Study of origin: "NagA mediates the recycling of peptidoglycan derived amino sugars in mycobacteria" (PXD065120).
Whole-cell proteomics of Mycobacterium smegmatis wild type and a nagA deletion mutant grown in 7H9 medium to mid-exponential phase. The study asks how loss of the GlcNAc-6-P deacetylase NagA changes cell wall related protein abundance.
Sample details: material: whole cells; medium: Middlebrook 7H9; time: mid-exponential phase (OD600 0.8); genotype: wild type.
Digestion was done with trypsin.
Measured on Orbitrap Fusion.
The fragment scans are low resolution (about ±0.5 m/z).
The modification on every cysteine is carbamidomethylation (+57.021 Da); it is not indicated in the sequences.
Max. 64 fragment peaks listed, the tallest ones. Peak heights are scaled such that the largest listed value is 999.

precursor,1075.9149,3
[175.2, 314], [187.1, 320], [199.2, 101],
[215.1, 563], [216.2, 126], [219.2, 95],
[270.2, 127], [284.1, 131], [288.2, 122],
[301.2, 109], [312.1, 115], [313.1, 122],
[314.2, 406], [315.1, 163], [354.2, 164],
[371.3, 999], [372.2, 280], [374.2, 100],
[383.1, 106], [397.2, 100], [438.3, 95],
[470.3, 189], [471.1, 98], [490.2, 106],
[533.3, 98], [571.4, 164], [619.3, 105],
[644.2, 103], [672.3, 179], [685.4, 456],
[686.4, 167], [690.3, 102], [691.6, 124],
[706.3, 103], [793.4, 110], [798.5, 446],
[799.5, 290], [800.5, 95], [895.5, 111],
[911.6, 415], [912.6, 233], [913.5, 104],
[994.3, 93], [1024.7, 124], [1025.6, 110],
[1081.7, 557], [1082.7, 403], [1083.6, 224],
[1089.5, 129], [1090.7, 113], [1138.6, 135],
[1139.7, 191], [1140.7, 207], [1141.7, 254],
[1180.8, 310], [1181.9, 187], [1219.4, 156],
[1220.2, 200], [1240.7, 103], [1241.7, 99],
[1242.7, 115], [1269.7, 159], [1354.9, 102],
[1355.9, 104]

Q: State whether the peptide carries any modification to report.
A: No modifications to list.

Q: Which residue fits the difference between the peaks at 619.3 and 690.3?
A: gap=71.0; residue=alanine (A); residue mass=71.0

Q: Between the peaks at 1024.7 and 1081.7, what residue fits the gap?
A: Between the peaks lies a gap of 57.0, matching glycine (G), for which the residue mass is 57.0.

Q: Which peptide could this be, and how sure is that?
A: DVVFGTAVSGRPVDLAGADSMVGLLINTVPVR (high)

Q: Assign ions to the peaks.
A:
- 371.3: y3
- 215.1: b2
- 1081.7: y10
- 685.4: y6
- 798.5: y7
- 911.6: y8
- 314.2: b3
- 1082.7: y10+i
- 187.1: a2
- 175.2: y1
- 1180.8: y11
- 799.5: y7+i
- 372.2: y3+i
- 912.6: y8+i
- 470.3: y4
- 1181.9: y11+i
- 672.3: b7-H2O
- 686.4: y6+i
- 571.4: y5
- 1219.4: y24(2+)
- 1089.5: b11
- 1024.7: y9
- 1090.7: b11+i
- 619.3: b6
- 1354.9: y27(2+)
- 690.3: b7

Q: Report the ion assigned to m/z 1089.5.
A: m/z 1089.5 is labelled b11, which refers to the first 11 residues (DVVFGTAVSGR), charge 1+.

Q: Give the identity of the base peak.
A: mz=371.3; ion=y3; description=the last 3 residues (PVR), charge 1+

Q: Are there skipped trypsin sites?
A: None were missed.

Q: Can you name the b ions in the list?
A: b2, b3, b6, b7 and b11.